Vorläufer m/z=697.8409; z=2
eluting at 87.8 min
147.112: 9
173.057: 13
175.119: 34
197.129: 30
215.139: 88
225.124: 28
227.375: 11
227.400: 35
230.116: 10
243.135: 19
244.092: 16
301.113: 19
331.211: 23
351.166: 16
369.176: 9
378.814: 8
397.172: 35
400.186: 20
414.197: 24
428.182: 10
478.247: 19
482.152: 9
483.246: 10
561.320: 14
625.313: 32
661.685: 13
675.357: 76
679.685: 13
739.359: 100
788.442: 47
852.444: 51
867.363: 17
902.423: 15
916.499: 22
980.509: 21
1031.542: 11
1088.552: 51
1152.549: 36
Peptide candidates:
1) ELGDQINFM[Oxidation]GVR: 99%
Calculated mass: 1393.6660 Da | Share of listed intensity explained: 76% | Bonds covered: 8 of 11 | From protein: Nicotinate phosphoribosyltransferase (pncB, A0A0H2ZM51) | Residues the ladder does not order: E1-L2, G3-D4, G10-V11
Peak labels: 175.119 (y1), 331.211 (y3), 478.247 (y4), 625.313 (y5), 739.359 (y6), 852.444 (y7), 980.509 (y8), 1152.549 (y10), 243.135 (b2), 561.320 (y5-CH4SO), 675.357 (y6-CH4SO), 788.442 (y7-CH4SO), 916.499 (y8-CH4SO), 1088.552 (y10-CH4SO), 225.124 (b2-H2O), 397.172 (b4-H2O), 215.139 (a2), 173.057 (internal GD), 244.092 (internal DQ), 301.113 (internal GDQ), 414.197 (internal LGDQ)

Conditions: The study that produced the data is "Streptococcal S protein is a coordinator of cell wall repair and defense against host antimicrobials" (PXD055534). The material is from Streptococcus pneumoniae D39. The study examines how the conserved streptococcal S protein (Ess) coordinates cell wall repair and modification in Streptococcus pneumoniae. Proteins interacting with the S protein were identified by GFP-Trap pull-down of a GFP-Ess fusion strain compared with a strain expressing GFP alone as a negative control, followed by LC-MS/MS. Experimental condition: strain: D39; material: cell lysate; medium: C+Y medium; time: exponential phase (OD600 0.2); extract: GFP-Trap pull-down. Peptides were produced with trypsin as the protease. These spectra were measured on Orbitrap Exploris 480.